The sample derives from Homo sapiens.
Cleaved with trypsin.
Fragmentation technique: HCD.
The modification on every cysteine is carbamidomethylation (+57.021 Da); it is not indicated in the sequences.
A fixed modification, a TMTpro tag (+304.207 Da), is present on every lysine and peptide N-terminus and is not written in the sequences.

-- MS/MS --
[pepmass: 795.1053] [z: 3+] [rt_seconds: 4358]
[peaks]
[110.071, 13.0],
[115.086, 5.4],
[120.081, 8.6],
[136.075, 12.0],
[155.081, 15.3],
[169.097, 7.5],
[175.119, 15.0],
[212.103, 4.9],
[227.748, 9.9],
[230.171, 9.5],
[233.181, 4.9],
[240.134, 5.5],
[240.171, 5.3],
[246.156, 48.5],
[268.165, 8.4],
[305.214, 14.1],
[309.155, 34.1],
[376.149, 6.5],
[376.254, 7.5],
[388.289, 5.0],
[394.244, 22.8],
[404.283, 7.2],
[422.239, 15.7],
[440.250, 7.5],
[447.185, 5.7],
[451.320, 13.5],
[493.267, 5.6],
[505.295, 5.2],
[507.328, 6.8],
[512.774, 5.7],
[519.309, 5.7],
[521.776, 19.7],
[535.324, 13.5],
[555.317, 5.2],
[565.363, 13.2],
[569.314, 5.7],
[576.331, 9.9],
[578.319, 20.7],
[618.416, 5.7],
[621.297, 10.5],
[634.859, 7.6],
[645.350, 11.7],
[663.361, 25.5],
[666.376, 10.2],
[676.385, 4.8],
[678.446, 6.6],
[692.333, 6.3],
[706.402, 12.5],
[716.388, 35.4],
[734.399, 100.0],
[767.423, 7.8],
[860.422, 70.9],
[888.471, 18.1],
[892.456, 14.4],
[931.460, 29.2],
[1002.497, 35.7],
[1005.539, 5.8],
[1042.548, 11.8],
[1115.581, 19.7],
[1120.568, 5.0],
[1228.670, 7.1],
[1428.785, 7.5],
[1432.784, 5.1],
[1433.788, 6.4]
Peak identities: 136.075 (Y immonium); 155.081 (internal-PG); 169.097 (internal-AP); 175.119 (y1); 212.103 (internal-GPG); 240.134 (internal-AAP); 246.156 (y2); 268.165 (internal-PGL); 305.214 (tag ion); 309.155 (internal-PGPG); 376.149 (internal-PYD); 376.254 (b1); 422.239 (internal-PGPGL); 447.185 (internal-APYD); 505.295 (b2); 535.324 (internal-PGPGLL); 576.331 (b3); 621.297 (y5); 645.350 (b4-H2O); 663.361 (b4); 692.333 (y6); 706.402 (a5); 716.388 (b5-H2O); 734.399 (b5); 860.422 (y8); 888.471 (b7); 931.460 (y9); 1002.497 (y10); 1042.548 (b9); 1115.581 (y11); 1228.670 (y12)
Sequence: AEASAPGPGLLLAAPAAPYDAR [confident]
Bond coverage: 16 of 21
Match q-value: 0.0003
From protein: Chromobox protein homolog 6 (CBX6, O95503)
Measured neutral mass: 2382.294 Da
Order not fixed by the main ion series: P6-G7, P8-G9, P15-A16, P18-D20